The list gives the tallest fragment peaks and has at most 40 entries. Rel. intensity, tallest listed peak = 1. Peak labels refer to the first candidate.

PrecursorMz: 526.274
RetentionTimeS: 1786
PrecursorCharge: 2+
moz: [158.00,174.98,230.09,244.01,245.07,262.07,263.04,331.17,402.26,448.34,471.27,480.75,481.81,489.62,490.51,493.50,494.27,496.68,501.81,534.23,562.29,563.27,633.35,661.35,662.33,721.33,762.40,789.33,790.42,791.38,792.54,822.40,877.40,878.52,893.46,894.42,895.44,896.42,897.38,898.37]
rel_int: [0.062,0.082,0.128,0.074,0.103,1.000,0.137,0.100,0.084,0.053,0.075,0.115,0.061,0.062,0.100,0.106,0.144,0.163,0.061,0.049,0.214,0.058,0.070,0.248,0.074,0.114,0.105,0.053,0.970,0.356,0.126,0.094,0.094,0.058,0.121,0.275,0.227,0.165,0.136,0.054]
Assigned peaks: 174.98 is y1+, 262.07 is y2+, 721.33 is y6+, 331.17 is b1+, 402.26 is b2+, 562.29 is b3+, 661.35 is b4+, 790.42 is b5+, 877.40 is b6+, 158.00 is y1-NH3+, 245.07 is y2-NH3+, 534.23 is a3+, 762.40 is a5+, 563.27 is b3+ isotope, 662.33 is b4+ isotope, 791.38 is b5+ isotope, 878.52 is b6+ isotope
Peptide candidates:
  [TMT6plex]-TAC[Carbamidomethyl]VESR (0.99)
Monoisotopic mass: 1050.5331 Da
Explained intensity: 59%
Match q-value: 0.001
Precursor neutral mass: 1050.533 Da
Order not fixed by the main ion series: none

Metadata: Source species: Pelagomonas calceolata. Recorded for this sample: strain: CCMP1756; material: cells; medium: Aquil synthetic seawater; mixed conditions: iron replete, deplete and resupply at high and low light, day and night, plus pooled reference; fraction: 10. The protease here was trypsin. The fragmentation method was CID, and the measurements were made on LTQ Orbitrap Velos. Expect fragment mass errors of up to 0.5 m/z.